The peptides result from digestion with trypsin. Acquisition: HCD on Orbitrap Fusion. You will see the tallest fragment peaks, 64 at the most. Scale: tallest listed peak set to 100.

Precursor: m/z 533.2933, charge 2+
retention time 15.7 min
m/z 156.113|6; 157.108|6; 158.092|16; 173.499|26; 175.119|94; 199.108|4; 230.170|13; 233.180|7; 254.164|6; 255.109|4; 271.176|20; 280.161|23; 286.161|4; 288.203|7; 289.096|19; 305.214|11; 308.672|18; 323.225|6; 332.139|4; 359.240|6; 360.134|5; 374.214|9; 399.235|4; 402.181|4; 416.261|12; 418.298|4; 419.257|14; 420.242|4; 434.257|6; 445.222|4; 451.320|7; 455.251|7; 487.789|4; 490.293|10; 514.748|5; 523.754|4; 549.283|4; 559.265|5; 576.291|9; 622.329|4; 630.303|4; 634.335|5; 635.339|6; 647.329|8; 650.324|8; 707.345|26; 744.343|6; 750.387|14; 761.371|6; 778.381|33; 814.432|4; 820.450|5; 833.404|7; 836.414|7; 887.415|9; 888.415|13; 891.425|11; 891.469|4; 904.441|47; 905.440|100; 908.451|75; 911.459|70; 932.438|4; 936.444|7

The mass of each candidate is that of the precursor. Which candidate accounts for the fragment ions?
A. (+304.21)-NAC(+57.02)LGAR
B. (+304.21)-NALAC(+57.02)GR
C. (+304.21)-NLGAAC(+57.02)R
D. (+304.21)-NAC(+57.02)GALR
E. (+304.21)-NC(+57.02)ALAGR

The answer is D, (+304.21)-NAC(+57.02)GALR. Matching b and y ions: 8 for A, 6 for B, 4 for C, 12 for D and 6 for E.

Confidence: 0.99
Explained peaks: y1-H2O+ (157.108), y1-NH3+ (158.092), y1+ (175.119), y2-NH3+ (271.176), y2+ (288.203), int. AC(+57.02)G (289.096), tag ion (305.214), y3+ (359.240), int. AC(+57.02)GA (360.134), y4-NH3+ (399.235), int. C(+57.02)GAL (402.181), y4+ (416.261), b1+ (419.257), b2+ (490.293), y5-NH3+ (559.265), y5+ (576.291), a3+ (622.329), y6-NH3+ (630.303), y6+ (647.329), b3+ (650.324), b4+ (707.345), a5+ (750.387), b5+ (778.381), b6+ (891.469)